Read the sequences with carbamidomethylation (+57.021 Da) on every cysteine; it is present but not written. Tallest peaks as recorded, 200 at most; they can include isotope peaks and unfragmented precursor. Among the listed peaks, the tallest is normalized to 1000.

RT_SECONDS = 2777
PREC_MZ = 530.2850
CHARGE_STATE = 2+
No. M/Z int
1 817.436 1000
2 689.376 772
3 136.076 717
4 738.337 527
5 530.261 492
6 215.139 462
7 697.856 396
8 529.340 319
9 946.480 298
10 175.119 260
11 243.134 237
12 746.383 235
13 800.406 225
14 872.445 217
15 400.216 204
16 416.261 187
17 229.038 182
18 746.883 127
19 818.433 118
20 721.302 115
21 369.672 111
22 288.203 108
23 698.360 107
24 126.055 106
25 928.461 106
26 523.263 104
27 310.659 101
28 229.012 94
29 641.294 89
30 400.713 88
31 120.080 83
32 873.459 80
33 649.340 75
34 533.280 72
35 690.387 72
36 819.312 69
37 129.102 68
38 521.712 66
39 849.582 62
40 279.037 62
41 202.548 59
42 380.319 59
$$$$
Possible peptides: {"LEQCLQLR": 0.99}
Mods: only the fixed ones; Calculated monoisotopic mass: 1058.5543 Da; Mass error: +1.1 ppm; Share of listed intensity explained: 42%; Measured neutral mass: 1058.555 Da; Residues the ladder does not order: C4-L5
Peak identities: 175.119 is y1, 288.203 is y2, 416.261 is y3, 689.376 is y5, 817.436 is y6, 946.480 is y7, 243.134 is b2, 800.406 is y6-NH3, 928.461 is y7-H2O, 215.139 is a2, 818.433 is y6 iso1

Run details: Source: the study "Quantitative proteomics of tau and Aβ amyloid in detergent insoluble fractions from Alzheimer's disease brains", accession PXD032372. The origin of the sample is Homo sapiens. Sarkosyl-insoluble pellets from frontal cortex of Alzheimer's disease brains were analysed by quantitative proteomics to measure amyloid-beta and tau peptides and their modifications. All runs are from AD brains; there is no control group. Peptides were generated by digestion with trypsin. Peptides were fragmented with HCD and the spectra were recorded on Orbitrap Eclipse.